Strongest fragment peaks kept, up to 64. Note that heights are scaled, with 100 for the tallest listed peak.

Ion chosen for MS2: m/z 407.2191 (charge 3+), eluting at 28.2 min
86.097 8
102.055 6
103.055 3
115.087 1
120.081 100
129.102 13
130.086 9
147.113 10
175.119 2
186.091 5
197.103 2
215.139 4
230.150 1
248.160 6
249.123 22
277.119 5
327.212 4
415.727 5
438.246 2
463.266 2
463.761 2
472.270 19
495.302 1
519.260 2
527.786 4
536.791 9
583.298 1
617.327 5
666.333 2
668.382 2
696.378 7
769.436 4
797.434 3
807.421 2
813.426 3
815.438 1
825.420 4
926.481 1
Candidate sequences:
* FELGRPASNTK - firm
Elemental formula: C53H86N16O17 | Calculated mass: 1218.6357 Da | Precursor error: -0.2 ppm | Backbone bonds with an ion: 6 of 10 | Precursor neutral mass: 1218.635 Da
Peaks accounted for: 86.097: immonium L/I, 102.055: immonium E, 120.081: immonium F, 129.102: y1-18, 130.086: y1-17, 147.113: y1, 230.150: y2-18, 248.160: y2, 249.123: a2, 277.119: b2, 327.212: int LGR, 415.727: y8^2, 463.266: y9-18^2, 463.761: y9-17^2, 472.270: y9^2, 527.786: y10-18^2, 536.791: y10^2, 617.327: y6, 813.426: y8-17

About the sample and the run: Species of origin: Dreissena polymorpha. Protease for the digest: trypsin. The mass spectrometer used for acquisition was Q Exactive HF.